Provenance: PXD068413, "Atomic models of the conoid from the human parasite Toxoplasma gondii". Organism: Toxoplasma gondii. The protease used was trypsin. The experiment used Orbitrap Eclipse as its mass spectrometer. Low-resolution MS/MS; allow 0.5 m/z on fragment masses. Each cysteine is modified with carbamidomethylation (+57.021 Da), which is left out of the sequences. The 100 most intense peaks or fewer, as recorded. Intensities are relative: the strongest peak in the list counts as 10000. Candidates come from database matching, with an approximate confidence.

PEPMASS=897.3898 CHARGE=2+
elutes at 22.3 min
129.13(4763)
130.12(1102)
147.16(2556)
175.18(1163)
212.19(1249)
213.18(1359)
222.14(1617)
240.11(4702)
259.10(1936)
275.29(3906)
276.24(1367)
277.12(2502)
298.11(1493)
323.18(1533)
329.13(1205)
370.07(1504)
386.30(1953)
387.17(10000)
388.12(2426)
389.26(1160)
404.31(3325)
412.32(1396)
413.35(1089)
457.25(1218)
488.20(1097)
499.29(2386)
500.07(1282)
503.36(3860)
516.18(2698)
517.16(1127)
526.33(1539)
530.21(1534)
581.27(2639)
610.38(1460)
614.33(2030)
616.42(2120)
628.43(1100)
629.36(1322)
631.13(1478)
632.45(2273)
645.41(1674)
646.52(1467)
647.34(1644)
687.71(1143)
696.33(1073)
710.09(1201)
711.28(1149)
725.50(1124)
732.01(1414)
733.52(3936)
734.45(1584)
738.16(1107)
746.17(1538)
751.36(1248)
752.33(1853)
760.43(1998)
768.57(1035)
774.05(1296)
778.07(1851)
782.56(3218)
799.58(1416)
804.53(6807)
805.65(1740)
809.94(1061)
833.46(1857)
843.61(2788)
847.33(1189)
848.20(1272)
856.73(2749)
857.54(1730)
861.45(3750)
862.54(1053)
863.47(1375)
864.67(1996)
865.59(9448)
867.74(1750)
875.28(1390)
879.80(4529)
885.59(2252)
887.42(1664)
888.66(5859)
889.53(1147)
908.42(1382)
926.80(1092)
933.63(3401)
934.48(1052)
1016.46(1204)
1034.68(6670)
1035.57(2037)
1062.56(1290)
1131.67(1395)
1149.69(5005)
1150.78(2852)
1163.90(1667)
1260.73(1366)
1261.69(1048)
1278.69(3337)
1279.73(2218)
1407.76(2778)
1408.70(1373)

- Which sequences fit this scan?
  [-17.0265]-QQM[+15.9949]EEDTEATEVEKK (confident)

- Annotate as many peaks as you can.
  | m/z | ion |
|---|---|
| 129.13 | y1-H2O |
| 147.16 | y1 |
| 212.19 | a2 |
| 222.14 | b2-H2O |
| 240.11 | b2 |
| 275.29 | y2 |
| 386.30 | y3-H2O |
| 387.17 | b3 |
| 388.12 | b3 M+1 |
| 404.31 | y3 |
| 488.20 | a4 |
| 499.29 | b4-NH3 |
| 503.36 | y4 |
| 516.18 | b4 |
| 517.16 | b4 M+1 |
| 632.45 | y5 |
| 645.41 | b5 |
| 733.52 | y6 |
| 734.45 | y6 M+1 |
| 760.43 | b6 |
| 778.07 | y13++ |
| 804.53 | y7 |
| 805.65 | y7 M+1 |
| 861.45 | b7 |
| 862.54 | b7 M+1 |
| 888.66 | prec-H2O++ |
| 933.63 | y8 |
| 934.48 | y8 M+1 |
| 1034.68 | y9 |
| 1035.57 | y9 M+1 |
| 1131.67 | y10-H2O |
| 1149.69 | y10 |
| 1150.78 | y10 M+1 |
| 1278.69 | y11 |
| 1279.73 | y11 M+1 |
| 1407.76 | y12 |
| 1408.70 | y12 M+1 |

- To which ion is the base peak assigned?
  The peak at m/z 387.17 comes from b3, that is, the first 3 residues (QQM), charge 1+.

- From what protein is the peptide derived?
  Serine aminopeptidase S33 domain-containing protein (TGME49_286580, S8F5C0), residues 111 to 125.

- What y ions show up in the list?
  y1, y2, y3, y4, y5, y6, y7, y8, y9, y10, y11, y12 and y13.